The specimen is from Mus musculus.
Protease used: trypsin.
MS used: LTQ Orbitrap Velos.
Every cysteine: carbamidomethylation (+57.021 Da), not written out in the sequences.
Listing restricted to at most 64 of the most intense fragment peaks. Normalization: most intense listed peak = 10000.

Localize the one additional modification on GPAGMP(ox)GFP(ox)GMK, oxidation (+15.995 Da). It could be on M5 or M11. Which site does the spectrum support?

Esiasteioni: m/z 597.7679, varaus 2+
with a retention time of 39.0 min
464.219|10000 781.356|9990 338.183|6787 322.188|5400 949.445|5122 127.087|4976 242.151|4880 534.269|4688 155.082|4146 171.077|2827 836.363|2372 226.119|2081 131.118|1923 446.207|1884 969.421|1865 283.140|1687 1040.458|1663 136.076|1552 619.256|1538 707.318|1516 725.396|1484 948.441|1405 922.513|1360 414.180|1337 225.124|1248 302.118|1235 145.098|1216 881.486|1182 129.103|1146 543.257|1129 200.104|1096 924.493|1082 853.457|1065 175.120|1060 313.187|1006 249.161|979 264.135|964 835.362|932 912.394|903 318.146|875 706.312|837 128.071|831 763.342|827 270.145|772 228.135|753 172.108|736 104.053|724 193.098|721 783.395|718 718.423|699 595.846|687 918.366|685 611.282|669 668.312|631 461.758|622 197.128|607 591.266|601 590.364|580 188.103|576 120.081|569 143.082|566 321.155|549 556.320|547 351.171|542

The modified residue is M11: GPAGMP(ox)GFP(ox)GM(ox)K. The signal assigned to b5 at 414.180, y4 at 464.219 and y7 at 781.356 is compatible with M11 and not with M5.

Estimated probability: 0.90
Assignments: 464.219 y4; 781.356 y7; 127.087 a2; 155.082 b2; 226.119 b3; 446.207 y4-18; 969.421 y9; 283.140 b4; 1040.458 y10; 414.180 b5; 302.118 internal GMP(ox); 129.103 y1-18; 912.394 y8; 318.146 internal P(ox)GF; 104.053 imm(M); 611.282 y5; 668.312 y6; 120.081 imm(F); 351.171 y3